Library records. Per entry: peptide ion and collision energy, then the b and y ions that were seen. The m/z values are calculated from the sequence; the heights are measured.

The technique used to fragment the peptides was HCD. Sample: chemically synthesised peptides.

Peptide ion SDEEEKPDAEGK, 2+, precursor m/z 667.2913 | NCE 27
> 616.294[100.00] = y6
> 566.262[88.62] = y10++
> 204.134[74.66] = y2
> 1130.448[44.38] = b10
> 873.431[40.41] = y8
> 744.389[39.84] = y7
> 404.214[38.55] = y4
> 203.066[32.32] = b2
> 590.194[32.25] = b5
> 332.109[29.22] = b3
> 930.369[26.95] = b8
> 461.151[24.10] = b4
> 1002.474[20.25] = y9
> 623.775[18.52] = y11++
> 501.741[17.00] = y9++
> 147.113[12.67] = y1
> 1187.470[12.32] = b11
> 333.177[7.86] = y3
> 718.289[5.58] = b6
> 1001.406[4.84] = b9
> 519.241[4.01] = y5
> 437.219[2.73] = y8++

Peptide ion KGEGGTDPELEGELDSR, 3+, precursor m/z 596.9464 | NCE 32
> 676.326[100.00] = y6
> 871.379[86.87] = b9
> 645.284[69.09] = b7
> 262.151[67.09] = y2
> 805.369[57.03] = y7
> 490.262[28.74] = y4
> 377.178[24.68] = y3
> 918.453[19.18] = y8
> 984.463[15.86] = b10
> 619.305[13.82] = y5
> 371.672[9.80] = b8++
> 742.337[8.21] = b8
> 175.119[6.24] = y1
> 530.257[5.20] = b6
> 436.193[5.05] = b9++
> 492.735[3.64] = b10++
> 572.778[3.41] = y10++
> 429.209[2.70] = b5
> 315.166[2.69] = b3
> 557.257[2.40] = b11++
> 1113.506[2.21] = b11
> 323.146[1.94] = b7++
> 459.730[1.62] = y8++
> 1047.495[1.53] = y9
> 1170.527[1.43] = b12
> 245.635[1.19] = y4++
> 585.767[1.07] = b12++
> 1299.570[1.04] = b13
> 186.124[0.64] = b2
> 1144.548[0.57] = y10
> 403.188[0.48] = y7++
> 650.289[0.38] = b13++
> 338.667[0.30] = y6++

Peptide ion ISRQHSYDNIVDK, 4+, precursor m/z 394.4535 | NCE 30
> 551.257[100.00] = b9++
> 262.140[82.52] = y2
> 494.236[81.64] = b8++
> 361.208[71.88] = y3
> 147.113[54.69] = y1
> 355.191[38.01] = b6++
> 622.342[23.65] = b5
> 436.722[10.52] = b7++
> 311.675[9.14] = b5++
> 367.841[5.28] = b9+++
> 709.374[5.17] = b6
> 987.464[5.08] = b8
> 201.123[4.39] = b2
> 329.826[2.71] = b8+++
> 474.292[2.63] = y4

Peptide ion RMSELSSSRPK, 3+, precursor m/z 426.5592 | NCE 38
> 504.223[100.00] = b4
> 661.363[47.58] = y6
> 574.331[35.82] = y5
> 375.181[18.84] = b3
> 487.299[15.22] = y4
> 147.113[12.99] = y1
> 244.166[12.70] = y2
> 288.149[10.06] = b2
> 617.308[8.90] = b5
> 400.267[5.92] = y3
> 774.447[3.33] = y7

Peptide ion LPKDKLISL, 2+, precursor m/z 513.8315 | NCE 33
> 457.289[100.00] = y8++
> 219.134[99.76] = y2
> 132.102[74.61] = y1
> 695.445[48.29] = b6
> 816.519[31.86] = y7
> 913.572[20.72] = y8
> 688.424[17.19] = y6
> 348.226[13.73] = b6++
> 582.361[13.66] = b5
> 808.529[13.20] = b7
> 448.284[9.99] = b8++
> 408.763[9.47] = y7++
> 211.144[8.73] = b2
> 404.768[5.31] = b7++
> 573.397[3.91] = y5
> 332.218[3.89] = y3
> 895.561[3.37] = b8
> 454.266[2.64] = b4

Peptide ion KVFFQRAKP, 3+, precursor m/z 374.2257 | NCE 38
> 116.071[100.00] = y1
> 746.431[27.29] = y6
> 599.362[15.83] = y5
> 893.499[10.42] = y7
> 877.504[9.66] = b7
> 650.366[5.04] = b5
> 471.304[4.40] = y4
> 244.166[3.16] = y2
> 228.171[2.22] = b2
> 375.239[1.71] = b3
> 373.719[1.64] = y6++
> 447.253[1.37] = y7++
> 315.203[0.66] = y3
> 300.185[0.45] = y5++

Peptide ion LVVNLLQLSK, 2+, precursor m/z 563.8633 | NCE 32
> 914.567[100.00] = y8
> 213.160[81.59] = b2
> 815.499[54.64] = y7
> 588.372[33.89] = y5
> 701.456[24.93] = y6
> 475.287[21.92] = y4
> 347.229[15.32] = y3
> 234.145[12.55] = y2
> 1013.635[9.46] = y9
> 426.271[6.02] = b4
> 147.113[5.50] = y1
> 312.228[5.29] = b3
> 539.355[3.61] = b5
> 457.787[2.68] = y8++
> 780.498[1.29] = b7
> 408.253[0.77] = y7++
> 652.439[0.43] = b6
> 893.582[0.33] = b8
> 507.321[0.26] = y9++
> 351.231[0.26] = y6++

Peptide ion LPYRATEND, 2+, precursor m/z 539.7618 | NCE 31
> 965.432[100.00] = y8
> 483.220[98.24] = y8++
> 868.380[61.82] = y7
> 831.436[45.21] = b7
> 248.088[26.54] = y2
> 134.045[15.44] = y1
> 211.144[12.94] = b2
> 705.316[11.83] = y6
> 702.393[11.27] = b6
> 945.479[10.18] = b8
> 530.309[7.04] = b4
> 416.222[6.00] = b7++
> 473.243[4.85] = b8++
> 601.346[4.23] = b5
> 377.130[2.08] = y3
> 351.700[1.73] = b6++
> 549.215[1.15] = y5
> 374.207[0.72] = b3
> 478.178[0.68] = y4

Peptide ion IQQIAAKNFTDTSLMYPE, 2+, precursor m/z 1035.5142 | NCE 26
> 245.113[100.00] = y2
> 408.177[26.71] = y3
> 1825.915[8.00] = b16
> 709.867[7.89] = b13++
> 766.409[7.64] = b14++
> 370.208[7.57] = b3
> 242.150[7.05] = b2
> 1662.852[5.85] = b15
> 625.367[4.97] = b6
> 666.351[4.39] = b12++
> 483.293[4.36] = b4
> 831.930[4.10] = b15++
> 554.330[3.76] = b5
> 1014.573[2.71] = b9
> 615.828[2.41] = b11++
> 913.461[2.25] = b16++
> 1531.812[2.17] = b14
> 1418.727[2.16] = b13
> 1230.648[2.07] = b11
> 1115.621[1.70] = b10
> 794.372[1.50] = y14++
> 539.217[1.42] = y4
> 753.462[1.31] = b7
> 1331.695[1.25] = b12
> 867.505[1.19] = b8
> 148.060[1.05] = y1

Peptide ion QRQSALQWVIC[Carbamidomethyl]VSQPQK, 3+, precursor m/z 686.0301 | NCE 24
> 686.383[100.00] = y6
> 959.498[26.39] = y8
> 846.414[19.29] = y7
> 499.762[18.70] = b8++
> 549.296[18.32] = b9++
> 686.856[17.22] = y11++
> 372.224[13.66] = y3
> 587.315[9.91] = y5
> 812.437[9.56] = b7
> 605.838[6.61] = b10++
> 480.253[6.30] = y8++
> 1097.585[5.84] = b9
> 998.517[5.44] = b8
> 406.722[4.91] = b7++
> 1058.566[4.77] = y9
> 684.379[4.51] = b6
> 778.904[3.97] = b13++
> 778.916[3.97] = y13++
> 735.388[3.52] = b12++
> 886.462[3.31] = y15++
> 147.113[3.11] = y1
> 1210.669[2.98] = b10
> 423.711[2.82] = y7++
> 1244.646[2.73] = y10
> 842.933[2.68] = b14++
> 286.151[2.06] = b5++
> 529.787[1.69] = y9++
> 622.826[1.63] = y10++
> 955.489[1.57] = b16++

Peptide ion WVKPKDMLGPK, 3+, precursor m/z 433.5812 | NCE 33
> 885.486[100.00] = y8
> 443.247[57.71] = y8++
> 147.113[49.19] = y1
> 660.339[43.31] = y6
> 301.187[38.70] = y3
> 788.433[25.54] = y7
> 244.166[24.46] = y2
> 545.312[21.51] = y5
> 414.271[20.78] = y4
> 507.294[19.06] = y9++
> 556.828[5.49] = y10++
> 394.720[3.72] = y7++

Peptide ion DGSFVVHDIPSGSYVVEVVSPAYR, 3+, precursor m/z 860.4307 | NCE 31
> 692.373[100.00] = y6
> 593.304[92.97] = y5
> 920.484[68.85] = y8
> 970.463[63.82] = b9
> 791.441[57.37] = y7
> 506.272[50.83] = y4
> 1019.552[48.19] = y9
> 175.119[16.93] = y1
> 857.379[15.98] = b8
> 780.870[15.41] = b15++
> 1298.601[12.57] = b13
> 1118.620[11.97] = y10
> 1461.664[11.68] = b14
> 649.804[11.50] = b13++
> 731.336[8.94] = b14++
> 1560.733[7.94] = b15
> 742.352[6.26] = b7
> 861.957[5.98] = y16++
> 830.404[5.26] = b16++
> 606.288[5.21] = b12++
> 260.088[4.97] = b3
> 605.293[3.08] = b6
> 1211.569[2.98] = b12
> 338.182[2.93] = y2
> 894.926[2.93] = b17++
> 1067.516[2.78] = b10
> 297.156[2.72] = y5++
> 534.261[2.68] = b10++
> 407.156[2.32] = b4
> 253.640[1.83] = y4++
> 409.219[1.65] = y3

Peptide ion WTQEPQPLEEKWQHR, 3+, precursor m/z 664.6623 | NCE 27
> 724.376[100.00] = y11++
> 903.450[46.70] = y14++
> 611.820[36.06] = y9++
> 852.926[34.18] = y13++
> 788.897[19.51] = y12++
> 288.134[15.05] = b2
> 1222.633[13.11] = y9
> 563.294[8.15] = y8++
> 545.235[7.50] = b4
> 626.316[5.95] = y4
> 883.453[5.01] = y6
> 175.119[4.40] = y1
> 1012.496[3.61] = y7
> 416.193[1.90] = b3
> 312.178[1.76] = y2
> 506.752[1.71] = y7++
> 754.411[1.58] = y5
> 770.347[1.56] = b6
> 909.434[1.54] = b14++
> 675.849[1.48] = y10++
> 1447.744[1.44] = y11
> 377.709[1.42] = y5++
> 442.230[1.41] = y6++
> 440.236[1.19] = y3